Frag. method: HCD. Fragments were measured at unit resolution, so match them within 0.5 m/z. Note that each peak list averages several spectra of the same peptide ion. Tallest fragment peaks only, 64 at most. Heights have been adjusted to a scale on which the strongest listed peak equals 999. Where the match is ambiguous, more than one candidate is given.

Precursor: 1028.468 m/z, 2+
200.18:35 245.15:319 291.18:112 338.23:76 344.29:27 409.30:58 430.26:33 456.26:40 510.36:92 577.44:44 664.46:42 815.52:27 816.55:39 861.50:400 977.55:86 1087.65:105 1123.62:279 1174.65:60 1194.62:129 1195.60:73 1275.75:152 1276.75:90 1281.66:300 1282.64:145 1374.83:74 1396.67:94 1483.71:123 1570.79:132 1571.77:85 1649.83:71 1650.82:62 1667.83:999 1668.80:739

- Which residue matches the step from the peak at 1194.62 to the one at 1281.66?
  The spacing comes out at 87.04. That corresponds to serine (S), residue mass 87.03.

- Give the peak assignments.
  {"y4": 510.36, "y7 +TSY": 861.50, "y9 +FD": 1123.62, "y10 +A": 1194.62, "y11 +S": 1281.66, "y12 +D": 1396.67, "y13 +S": 1483.71, "y14 +S": 1570.79, "y15 +P": 1667.83, "b12": 1195.60, "y2-NH3": 245.15, "y15-H2O": 1649.83, "y11 iso1": 1282.64, "y14 iso1": 1571.77, "y15 iso1": 1668.80}

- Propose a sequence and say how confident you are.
  AAFVPSSDSAFDTSYFTSR (confident)

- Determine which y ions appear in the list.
  y4, y7, y9, y10, y11, y12, y13, y14 and y15.

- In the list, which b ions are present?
  b12.